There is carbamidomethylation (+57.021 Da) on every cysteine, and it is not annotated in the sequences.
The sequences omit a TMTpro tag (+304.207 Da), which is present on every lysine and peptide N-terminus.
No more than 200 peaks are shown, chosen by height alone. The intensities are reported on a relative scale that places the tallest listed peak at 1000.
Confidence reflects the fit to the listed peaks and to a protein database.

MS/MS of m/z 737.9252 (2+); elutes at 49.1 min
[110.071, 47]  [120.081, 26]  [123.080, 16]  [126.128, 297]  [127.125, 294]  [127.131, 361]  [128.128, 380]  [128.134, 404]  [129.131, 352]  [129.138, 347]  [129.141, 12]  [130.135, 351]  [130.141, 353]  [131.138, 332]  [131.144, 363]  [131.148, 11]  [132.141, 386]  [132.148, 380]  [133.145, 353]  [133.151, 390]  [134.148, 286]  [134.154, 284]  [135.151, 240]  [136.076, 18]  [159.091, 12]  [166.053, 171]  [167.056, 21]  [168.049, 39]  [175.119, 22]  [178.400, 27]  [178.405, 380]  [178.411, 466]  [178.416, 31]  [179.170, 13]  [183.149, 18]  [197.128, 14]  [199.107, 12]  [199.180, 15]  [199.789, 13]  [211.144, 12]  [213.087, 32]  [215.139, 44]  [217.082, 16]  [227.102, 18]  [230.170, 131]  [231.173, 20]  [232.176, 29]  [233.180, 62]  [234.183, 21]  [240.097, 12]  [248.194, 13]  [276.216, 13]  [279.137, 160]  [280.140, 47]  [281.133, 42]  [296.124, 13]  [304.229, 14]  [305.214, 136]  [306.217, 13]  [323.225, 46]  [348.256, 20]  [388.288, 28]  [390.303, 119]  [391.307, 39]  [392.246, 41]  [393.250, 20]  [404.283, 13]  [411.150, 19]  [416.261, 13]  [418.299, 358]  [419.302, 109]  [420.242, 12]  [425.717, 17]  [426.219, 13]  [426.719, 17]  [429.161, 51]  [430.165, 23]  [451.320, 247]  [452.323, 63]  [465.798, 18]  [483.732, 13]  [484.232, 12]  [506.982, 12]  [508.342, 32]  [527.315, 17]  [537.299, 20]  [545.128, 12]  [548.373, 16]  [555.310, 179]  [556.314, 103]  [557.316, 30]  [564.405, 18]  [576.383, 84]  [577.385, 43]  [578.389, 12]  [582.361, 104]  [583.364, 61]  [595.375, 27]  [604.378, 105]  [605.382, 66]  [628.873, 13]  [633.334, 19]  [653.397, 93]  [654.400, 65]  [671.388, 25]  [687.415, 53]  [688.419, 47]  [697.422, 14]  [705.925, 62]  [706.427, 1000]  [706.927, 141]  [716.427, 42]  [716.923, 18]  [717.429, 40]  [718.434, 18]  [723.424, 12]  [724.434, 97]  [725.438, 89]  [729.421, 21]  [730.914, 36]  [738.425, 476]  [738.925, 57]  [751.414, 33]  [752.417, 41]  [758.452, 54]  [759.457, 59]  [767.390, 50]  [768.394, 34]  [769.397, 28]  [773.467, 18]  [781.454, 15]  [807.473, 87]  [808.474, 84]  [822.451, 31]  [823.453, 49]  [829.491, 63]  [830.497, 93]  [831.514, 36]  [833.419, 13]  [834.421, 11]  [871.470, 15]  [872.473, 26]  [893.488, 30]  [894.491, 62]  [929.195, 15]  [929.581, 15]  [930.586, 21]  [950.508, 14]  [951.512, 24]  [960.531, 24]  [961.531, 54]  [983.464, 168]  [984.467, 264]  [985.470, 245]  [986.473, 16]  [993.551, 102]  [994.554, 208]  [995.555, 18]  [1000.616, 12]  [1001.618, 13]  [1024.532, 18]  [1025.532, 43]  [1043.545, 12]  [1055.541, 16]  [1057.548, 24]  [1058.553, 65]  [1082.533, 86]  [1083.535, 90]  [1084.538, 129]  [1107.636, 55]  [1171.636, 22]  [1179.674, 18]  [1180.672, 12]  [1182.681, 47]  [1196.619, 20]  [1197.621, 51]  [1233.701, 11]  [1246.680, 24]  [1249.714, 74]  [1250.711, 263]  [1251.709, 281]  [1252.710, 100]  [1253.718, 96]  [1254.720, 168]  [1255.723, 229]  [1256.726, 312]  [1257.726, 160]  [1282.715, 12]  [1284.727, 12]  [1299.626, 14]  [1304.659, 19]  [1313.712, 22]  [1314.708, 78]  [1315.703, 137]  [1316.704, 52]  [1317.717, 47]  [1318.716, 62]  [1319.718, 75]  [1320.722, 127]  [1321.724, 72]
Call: LWM[Oxidation]AAMK, confident
Modified residues: oxidation on M3
Bond coverage: 6 of 6
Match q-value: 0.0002
Protein match: Glutathione S-transferase omega-1 (GSTO1, P78417)
Measured neutral mass: 1473.836 Da
Order not shown by the fragments: none
Matched peaks: 451.320 y1, 582.361 y2, 653.397 y3, 724.434 y4, 871.470 y5, 1057.548 y6, 418.299 b1, 604.378 b2, 751.414 b3, 822.451 b4, 893.488 b5, 1024.532 b6, 706.427 y4-H2O, 807.473 y5-CH4SO, 993.551 y6-CH4SO, 687.415 b3-CH4SO, 758.452 b4-CH4SO, 829.491 b5-CH4SO, 960.531 b6-CH4SO, 390.303 a1, 576.383 a2, 723.424 a3, 705.925 prec-CH4SO 2+, 159.091 immonium W, 305.214 intact tag, 126.128 reporter, 127.125 reporter, 127.131 reporter, 128.128 reporter, 128.134 reporter, 129.131 reporter, 129.138 reporter, 129.141 reporter, 130.135 reporter, 130.141 reporter, 131.138 reporter, 131.144 reporter, 131.148 reporter, 132.141 reporter, 132.148 reporter, 133.145 reporter, 133.151 reporter, 134.148 reporter, 134.154 reporter, 135.151 reporter, 306.217 intact tag M+1, 391.307 a1 M+1, 419.302 b1 M+1, 452.323 y1 M+1, 577.385 a2 M+1, 578.389 a2 M+2, 583.364 y2 M+1, 605.382 b2 M+1, 654.400 y3 M+1, 688.419 b3-CH4SO M+1, 725.438 y4 M+1, 808.474 y5-CH4SO M+1

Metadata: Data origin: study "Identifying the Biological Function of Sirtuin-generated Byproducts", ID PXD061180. Sample from Homo sapiens. Recorded for this sample: strain: HCT116; material: cell lysate; extract: soluble fraction after 48-58 °C heat gradient; multiplexed treatments: water control, O-acetyl-ADP-ribose, ADP-ribose, nicotinamide, NAD, AMP (1 mM each). The digestion used trypsin. Note that the data were acquired on Orbitrap Fusion Lumos with HCD fragmentation.